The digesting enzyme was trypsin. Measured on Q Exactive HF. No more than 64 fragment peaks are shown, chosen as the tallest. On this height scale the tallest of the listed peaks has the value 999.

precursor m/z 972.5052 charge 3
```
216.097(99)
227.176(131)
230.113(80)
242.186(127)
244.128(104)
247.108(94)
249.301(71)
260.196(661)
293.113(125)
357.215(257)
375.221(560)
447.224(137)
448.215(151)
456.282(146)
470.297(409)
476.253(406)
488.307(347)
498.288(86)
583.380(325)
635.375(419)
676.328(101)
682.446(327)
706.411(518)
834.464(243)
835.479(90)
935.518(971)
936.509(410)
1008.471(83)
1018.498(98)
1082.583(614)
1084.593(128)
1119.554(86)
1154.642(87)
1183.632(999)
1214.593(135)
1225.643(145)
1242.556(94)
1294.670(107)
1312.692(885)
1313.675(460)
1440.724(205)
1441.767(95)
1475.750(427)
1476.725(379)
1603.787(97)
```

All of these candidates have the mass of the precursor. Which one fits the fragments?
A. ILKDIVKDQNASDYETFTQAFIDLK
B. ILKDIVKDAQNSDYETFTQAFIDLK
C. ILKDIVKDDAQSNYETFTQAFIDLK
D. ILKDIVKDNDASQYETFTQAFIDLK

D; ILKDIVKDNDASQYETFTQAFIDLK.

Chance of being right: 99%
Fragment assignments: 216.097 = SQ internal | 227.176 = b2 | 230.113 = TQ internal | 242.186 = y2-H2O | 244.128 = KD internal | 260.196 = y2 | 293.113 = YE internal | 357.215 = y3-H2O | 375.221 = y3 | 447.224 = AFID internal | 448.215 = FTQA internal | 456.282 = KDIV internal | 470.297 = b4 | 488.307 = y4 | 583.380 = b5 | 635.375 = y5 | 682.446 = b6 | 706.411 = y6 | 834.464 = y7 | 935.518 = y8 | 1082.583 = y9 | 1154.642 = b10 | 1183.632 = y10 | 1214.593 = b21++ | 1294.670 = y11-H2O | 1312.692 = b12 | 1475.750 = y12 | 1603.787 = y13